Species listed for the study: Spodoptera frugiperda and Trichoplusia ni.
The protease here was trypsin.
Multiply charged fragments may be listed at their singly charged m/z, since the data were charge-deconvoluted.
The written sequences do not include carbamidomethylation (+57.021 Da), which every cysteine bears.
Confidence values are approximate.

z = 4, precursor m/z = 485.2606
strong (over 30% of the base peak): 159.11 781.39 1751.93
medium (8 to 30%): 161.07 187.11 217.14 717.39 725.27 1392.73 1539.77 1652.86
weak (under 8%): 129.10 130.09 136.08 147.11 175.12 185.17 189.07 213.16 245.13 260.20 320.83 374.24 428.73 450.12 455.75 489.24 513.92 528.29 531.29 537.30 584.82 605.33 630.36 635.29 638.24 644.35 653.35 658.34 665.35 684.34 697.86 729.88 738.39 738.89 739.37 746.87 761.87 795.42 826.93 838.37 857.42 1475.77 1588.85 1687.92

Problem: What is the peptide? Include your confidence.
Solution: SVVLM[Oxidation]SHLGRPDGQANLK
ID confidence: very high

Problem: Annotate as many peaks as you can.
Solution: {"a2+": 159.11, "y16+": 1751.93, "y15+": 1652.86, "y14+": 1539.77, "y13+": 1392.73, "b2+": 187.11, "y16-CH4SO+": 1687.92, "int VL-CO": 185.17, "y12++": 653.35, "y15-CH4SO+": 1588.85, "y10++": 528.29, "y1-H2O+": 129.10, "y11++": 584.82, "int VL": 213.16, "y1+": 147.11, "y14-CH4SO+": 1475.77, "y14+++": 513.92, "y6+": 630.36, "y2+": 260.20, "y1-NH3+": 130.09, "y15++": 826.93, "y14-NH3++": 761.87, "y3+": 374.24, "y12-H2O++": 644.35}